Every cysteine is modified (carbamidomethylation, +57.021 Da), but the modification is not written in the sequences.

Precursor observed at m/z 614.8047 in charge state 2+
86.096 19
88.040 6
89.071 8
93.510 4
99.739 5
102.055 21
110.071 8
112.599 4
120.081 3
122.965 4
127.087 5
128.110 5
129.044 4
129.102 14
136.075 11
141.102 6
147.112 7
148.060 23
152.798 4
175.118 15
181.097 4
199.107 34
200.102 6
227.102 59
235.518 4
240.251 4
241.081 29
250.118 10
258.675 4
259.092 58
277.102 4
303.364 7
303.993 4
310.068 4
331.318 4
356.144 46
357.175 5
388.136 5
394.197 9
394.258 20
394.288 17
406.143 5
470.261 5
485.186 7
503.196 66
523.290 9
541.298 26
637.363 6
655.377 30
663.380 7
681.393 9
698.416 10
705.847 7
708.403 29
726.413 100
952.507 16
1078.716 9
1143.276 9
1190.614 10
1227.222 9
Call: no reliable match
Observed mass: 1227.595 Da

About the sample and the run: The biological material was derived from Schistosoma mansoni. Conditions of this sample: material: esophageal fragment of adult worm; time: adult, 45 days after mouse infection. Protein digestion was performed with trypsin. The spectra were recorded on Q Exactive HF.